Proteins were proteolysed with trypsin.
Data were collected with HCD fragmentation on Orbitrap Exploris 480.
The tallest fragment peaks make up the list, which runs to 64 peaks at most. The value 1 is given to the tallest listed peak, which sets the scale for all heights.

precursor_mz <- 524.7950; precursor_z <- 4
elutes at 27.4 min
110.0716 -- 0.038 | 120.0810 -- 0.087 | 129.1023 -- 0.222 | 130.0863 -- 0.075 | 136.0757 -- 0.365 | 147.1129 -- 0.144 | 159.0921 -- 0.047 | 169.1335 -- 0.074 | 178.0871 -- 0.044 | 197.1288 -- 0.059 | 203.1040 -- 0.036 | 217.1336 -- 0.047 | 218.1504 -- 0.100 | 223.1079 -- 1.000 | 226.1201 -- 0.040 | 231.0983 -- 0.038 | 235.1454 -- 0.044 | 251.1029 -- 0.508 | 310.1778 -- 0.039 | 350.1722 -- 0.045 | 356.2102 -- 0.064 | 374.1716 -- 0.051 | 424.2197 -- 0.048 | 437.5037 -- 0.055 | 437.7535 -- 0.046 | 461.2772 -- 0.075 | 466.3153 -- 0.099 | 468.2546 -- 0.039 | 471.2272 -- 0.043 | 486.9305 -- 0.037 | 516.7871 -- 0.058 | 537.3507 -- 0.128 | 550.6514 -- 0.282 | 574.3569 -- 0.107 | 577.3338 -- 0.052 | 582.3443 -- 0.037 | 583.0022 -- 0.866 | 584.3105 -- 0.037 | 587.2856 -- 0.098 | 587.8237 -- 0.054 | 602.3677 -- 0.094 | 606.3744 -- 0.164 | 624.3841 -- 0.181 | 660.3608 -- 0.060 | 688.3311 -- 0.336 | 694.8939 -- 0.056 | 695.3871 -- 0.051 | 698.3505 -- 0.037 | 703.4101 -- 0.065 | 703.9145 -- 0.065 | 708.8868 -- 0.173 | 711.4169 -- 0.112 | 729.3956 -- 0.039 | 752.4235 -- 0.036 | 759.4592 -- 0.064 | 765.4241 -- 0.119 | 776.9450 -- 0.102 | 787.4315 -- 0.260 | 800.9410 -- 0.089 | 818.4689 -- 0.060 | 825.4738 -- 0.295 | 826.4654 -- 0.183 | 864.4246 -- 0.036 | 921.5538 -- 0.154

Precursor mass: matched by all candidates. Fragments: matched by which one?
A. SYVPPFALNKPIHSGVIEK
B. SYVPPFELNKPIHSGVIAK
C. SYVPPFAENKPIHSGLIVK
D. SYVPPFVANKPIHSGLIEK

Answer: B
The counts of b and y ions that match are 8 for A, 15 for B, 8 for C and 8 for D.

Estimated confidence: confident
Peaks accounted for:
  147.11 y1
  218.15 y2
  574.36 y6
  711.42 y7
  356.21 y7++
  921.55 y9
  461.28 y9++
  582.34 y11++
  703.41 y13++
  776.95 y14++
  825.47 y15++
  550.65 y15+++
  583.00 y16+++
  437.50 y16++++
  251.10 b2
  350.17 b3
  129.10 y1-H2O
  130.09 y1-NH3
  694.89 y13-NH3++
  223.11 a2
  169.13 int. VP-CO
  197.13 int. VP
  374.17 int. PFE
  471.23 int. PPFE
  584.31 int. PPFEL
  698.35 int. PPFELN
  729.40 int. PFELNK
  110.07 imm. H
  120.08 imm. F
  136.08 imm. Y
  437.75 y16++++ isotope
  703.91 y13++ isotope
Likely interfering peptide: RVPLASYVTYNYK/3 at m/z 525.29, with y2 310.18, y3 424.22, b4 466.32, b5 537.35, y4 587.29, b6 624.38, y5 688.33